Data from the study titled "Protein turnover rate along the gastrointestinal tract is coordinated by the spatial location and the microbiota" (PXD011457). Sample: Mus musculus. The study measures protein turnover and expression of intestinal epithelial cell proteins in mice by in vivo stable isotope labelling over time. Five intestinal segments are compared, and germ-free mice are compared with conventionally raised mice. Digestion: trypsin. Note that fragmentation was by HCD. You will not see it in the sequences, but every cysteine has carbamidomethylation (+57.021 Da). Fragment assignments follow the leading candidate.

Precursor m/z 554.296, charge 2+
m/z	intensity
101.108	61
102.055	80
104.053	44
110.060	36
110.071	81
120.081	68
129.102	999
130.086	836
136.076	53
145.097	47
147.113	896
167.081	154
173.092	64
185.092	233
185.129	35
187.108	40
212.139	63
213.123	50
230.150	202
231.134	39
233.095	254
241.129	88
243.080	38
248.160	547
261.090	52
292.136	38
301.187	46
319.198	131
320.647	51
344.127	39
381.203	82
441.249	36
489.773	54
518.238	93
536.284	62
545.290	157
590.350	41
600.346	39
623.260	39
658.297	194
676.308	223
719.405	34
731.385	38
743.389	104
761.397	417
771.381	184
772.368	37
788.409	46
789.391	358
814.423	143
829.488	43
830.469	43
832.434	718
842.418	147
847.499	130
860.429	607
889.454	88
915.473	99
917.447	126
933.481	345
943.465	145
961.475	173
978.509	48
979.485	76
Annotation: 147.113 y1 +K, 248.160 y2 +T, 319.198 y3 +A, 590.350 y6 +TGL, 847.499 y8 +TR, 489.773 y9^2 +M, 261.090 b2 +EM, 518.238 b4 +TR, 676.308 b6 +TG, 789.391 b7 +L, 860.429 b8 +A, 961.475 b9 +T, 129.102 y1-H2O, 130.086 y1-NH3, 230.150 y2-H2O, 231.134 y2-NH3, 301.187 y3-H2O, 829.488 y8-H2O, 830.469 y8-NH3, 243.080 b2-H2O, 344.127 b3-H2O, 658.297 b6-H2O, 771.381 b7-H2O, 772.368 b7-NH3, 842.418 b8-H2O, 943.465 b9-H2O, 102.055 a1, 233.095 a2, 761.397 a7, 832.434 a8, 933.481 a9, 545.290 p-H2O^2, 145.097 AT-CO internal, 173.092 AT internal, 185.129 LA internal, 101.108 imm(K), 104.053 imm(M)
Proposed sequence: EMTRTGLATK (confidence 0.99)
Matched intensity: 81%
Bonds covered: 7 of 9
Taxon: Mus musculus
Residues the ladder does not order: T3-R4, T5-G6